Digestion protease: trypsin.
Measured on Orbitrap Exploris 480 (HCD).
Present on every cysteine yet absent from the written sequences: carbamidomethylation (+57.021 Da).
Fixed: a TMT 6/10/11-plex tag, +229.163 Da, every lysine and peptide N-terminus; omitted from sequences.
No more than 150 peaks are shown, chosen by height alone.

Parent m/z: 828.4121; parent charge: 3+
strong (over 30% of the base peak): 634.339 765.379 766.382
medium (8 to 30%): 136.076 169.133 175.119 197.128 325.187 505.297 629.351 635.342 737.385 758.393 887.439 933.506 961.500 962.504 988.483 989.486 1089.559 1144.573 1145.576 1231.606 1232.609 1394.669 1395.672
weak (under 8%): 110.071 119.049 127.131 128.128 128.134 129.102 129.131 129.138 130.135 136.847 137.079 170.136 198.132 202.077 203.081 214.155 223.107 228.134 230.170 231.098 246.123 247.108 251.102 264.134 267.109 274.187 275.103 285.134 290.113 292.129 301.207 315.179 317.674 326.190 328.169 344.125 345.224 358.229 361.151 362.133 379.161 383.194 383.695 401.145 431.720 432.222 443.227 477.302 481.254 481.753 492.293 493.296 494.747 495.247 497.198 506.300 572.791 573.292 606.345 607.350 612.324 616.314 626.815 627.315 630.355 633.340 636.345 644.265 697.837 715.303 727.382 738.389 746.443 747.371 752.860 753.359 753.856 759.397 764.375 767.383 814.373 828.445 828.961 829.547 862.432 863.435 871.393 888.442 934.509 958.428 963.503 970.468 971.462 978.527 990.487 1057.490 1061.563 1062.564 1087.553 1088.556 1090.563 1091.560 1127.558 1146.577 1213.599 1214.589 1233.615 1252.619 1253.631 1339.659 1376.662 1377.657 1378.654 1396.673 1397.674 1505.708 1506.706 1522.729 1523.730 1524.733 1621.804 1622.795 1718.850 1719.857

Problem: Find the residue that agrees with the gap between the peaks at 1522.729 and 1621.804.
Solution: The gap equals 99.075 and corresponds to valine (V), which has a residue mass of 99.068.

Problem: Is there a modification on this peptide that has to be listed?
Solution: No reportable modification.

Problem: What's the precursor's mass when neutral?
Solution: Computed: 2482.214 Da. Method: (m/z − 1.00728) × 3.

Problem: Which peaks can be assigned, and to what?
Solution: [(175.12, "y1 +R"), (274.19, "y2 +V"), (345.22, "y3 +A"), (492.29, "y4 +F"), (629.35, "y5 +H"), (315.18, "y5++"), (758.39, "y6 +E"), (887.44, "y7 +E"), (988.48, "y8 +T"), (494.75, "y8++"), (1087.55, "y9 +V"), (1144.57, "y10 +G"), (572.79, "y10++"), (1231.61, "y11 +S"), (1394.67, "y12 +Y"), (697.84, "y12++"), (1522.73, "y13 +Q"), (1621.80, "y14 +V"), (1718.85, "y15 +P"), (301.21, "b1 +A"), (358.23, "b2 +G"), (505.30, "b3 +F"), (634.34, "b4 +E"), (765.38, "b5 +M"), (862.43, "b6 +P"), (961.50, "b7 +V"), (1089.56, "b8 +Q"), (1252.62, "b9 +Y"), (1339.66, "b10 +S"), (612.32, "y5-NH3"), (970.47, "y8-H2O"), (971.46, "y8-NH3"), (1213.60, "y11-H2O"), (1376.66, "y12-H2O"), (1505.71, "y13-NH3"), (752.86, "y13-H2O++"), (753.36, "y13-NH3++"), (747.37, "b5-H2O"), (477.30, "a3"), (606.35, "a4"), (737.39, "a5"), (933.51, "a7"), (1061.56, "a8"), (169.13, "internal-PV-CO"), (197.13, "internal-PV"), (223.11, "internal-YS-CO"), (228.13, "internal-VQ"), (231.10, "internal-TE"), (251.10, "internal-YS"), (264.13, "internal-QY-CO"), (267.11, "internal-EH"), (285.13, "internal-HF"), (292.13, "internal-QY"), (325.19, "internal-PVQ"), (328.17, "internal-MPV"), (361.15, "internal-QYS-H2O"), (379.16, "internal-QYS"), (497.20, "internal-TEEH"), (110.07, "immonium H"), (136.08, "immonium Y"), (230.17, "cleaved tag"), (127.13, "reporter"), (128.13, "reporter"), (128.13, "reporter"), (129.13, "reporter"), (129.14, "reporter"), (130.14, "reporter"), (137.08, "immonium Y iso1"), (170.14, "internal-PV-CO iso1"), (198.13, "internal-PV iso1"), (326.19, "internal-PVQ iso1"), (493.30, "y4 iso1"), (495.25, "y8++ iso1"), (506.30, "b3 iso1"), (573.29, "y10++ iso1"), (607.35, "a4 iso1"), (630.36, "y5 iso1"), (635.34, "b4 iso1"), (636.35, "b4 iso2"), (738.39, "a5 iso1"), (753.86, "y13-NH3++ iso1"), (759.40, "y6 iso1"), (766.38, "b5 iso1"), (767.38, "b5 iso2"), (863.44, "b6 iso1"), (888.44, "y7 iso1"), (934.51, "a7 iso1"), (962.50, "b7 iso1"), (963.50, "b7 iso2"), (989.49, "y8 iso1"), (990.49, "y8 iso2"), (1062.56, "a8 iso1"), (1088.56, "y9 iso1"), (1090.56, "b8 iso1"), (1091.56, "b8 iso2"), (1145.58, "y10 iso1"), (1146.58, "y10 iso2"), (1232.61, "y11 iso1"), (1233.62, "y11 iso2"), (1253.63, "b9 iso1"), (1377.66, "y12-H2O iso1"), (1378.65, "y12-H2O iso2"), (1395.67, "y12 iso1"), (1396.67, "y12 iso2"), (1397.67, "y12 iso3"), (1506.71, "y13-NH3 iso1"), (1523.73, "y13 iso1"), (1524.73, "y13 iso2"), (1622.80, "y14 iso1"), (1719.86, "y15 iso1")]

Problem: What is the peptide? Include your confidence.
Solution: AGFEMPVQYSGVTEEHFAVR (99%)